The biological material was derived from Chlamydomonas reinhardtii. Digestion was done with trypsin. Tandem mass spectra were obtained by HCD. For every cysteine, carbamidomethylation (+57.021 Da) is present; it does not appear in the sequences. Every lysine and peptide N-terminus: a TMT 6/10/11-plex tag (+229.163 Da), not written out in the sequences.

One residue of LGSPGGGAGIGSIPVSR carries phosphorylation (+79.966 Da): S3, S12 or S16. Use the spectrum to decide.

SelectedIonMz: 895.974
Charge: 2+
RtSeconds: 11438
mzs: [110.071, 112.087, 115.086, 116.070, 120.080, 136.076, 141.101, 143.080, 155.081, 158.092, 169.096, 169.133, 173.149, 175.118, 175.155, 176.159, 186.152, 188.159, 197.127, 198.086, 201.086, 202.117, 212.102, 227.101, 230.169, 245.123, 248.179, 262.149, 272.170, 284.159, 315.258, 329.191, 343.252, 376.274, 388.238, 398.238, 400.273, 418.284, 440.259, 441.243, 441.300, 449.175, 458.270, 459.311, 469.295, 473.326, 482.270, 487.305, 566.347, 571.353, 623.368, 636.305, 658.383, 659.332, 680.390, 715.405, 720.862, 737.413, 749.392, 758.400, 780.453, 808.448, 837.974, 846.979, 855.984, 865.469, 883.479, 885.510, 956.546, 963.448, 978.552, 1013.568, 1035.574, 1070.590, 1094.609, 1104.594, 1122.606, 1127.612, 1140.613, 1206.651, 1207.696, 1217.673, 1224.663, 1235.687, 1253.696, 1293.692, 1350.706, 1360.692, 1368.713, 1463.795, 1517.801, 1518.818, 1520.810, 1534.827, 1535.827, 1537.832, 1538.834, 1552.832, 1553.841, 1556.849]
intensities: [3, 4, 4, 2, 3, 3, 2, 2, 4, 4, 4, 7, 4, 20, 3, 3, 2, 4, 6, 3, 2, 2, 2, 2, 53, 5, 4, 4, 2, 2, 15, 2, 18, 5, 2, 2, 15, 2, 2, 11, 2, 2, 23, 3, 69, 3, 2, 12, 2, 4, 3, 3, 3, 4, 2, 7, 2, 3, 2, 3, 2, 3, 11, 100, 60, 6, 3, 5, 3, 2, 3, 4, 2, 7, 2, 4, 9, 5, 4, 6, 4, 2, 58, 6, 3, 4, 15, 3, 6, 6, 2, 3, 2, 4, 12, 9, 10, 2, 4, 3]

It is S3, and not S12, that fits y7 at 715.405, y12 at 1070.590 and y14 at 1224.663. What is seen for y4 at 458.270, y7 at 715.405 and y14 at 1224.663 fits S3 and does not fit S16. It is on S3, making the peptide LGS(+79.97)PGGGAGIGSIPVSR.

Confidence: very high
Ion assignments: imm R-NH3 (112.087), int. PG (155.081), y1-NH3 (158.092), int. PV-CO (169.133), y1 (175.118), int. PV (197.127), int. PGG (212.102), cleaved tag (230.169), y2-NH3 (245.123), y2 (262.149), int. PVS (284.159), a1 (315.258), b1 (343.252), b2 (400.273), y4-H2O (440.259), y4-NH3 (441.243), y4 (458.270), b3-H3PO4 (469.295), b4-H3PO4 (566.347), y5 (571.353), b5-H3PO4 (623.368), y6 (658.383), b6-H3PO4 (680.390), y7 (715.405), b7-H3PO4 (737.413), b8-H3PO4 (808.448), precursor-H3PO4²⁺ (846.979), b9-H3PO4 (865.469), y9 (885.510), y10 (956.546), b9 (963.448), b10-H3PO4 (978.552), y11 (1013.568), b11-H3PO4 (1035.574), y12 (1070.590), b12-H3PO4 (1122.606), y13 (1127.612), y14-H2O (1206.651), y14 (1224.663), b13-H3PO4 (1235.687), y15-H3PO4 (1293.692), y16-H3PO4 (1350.706)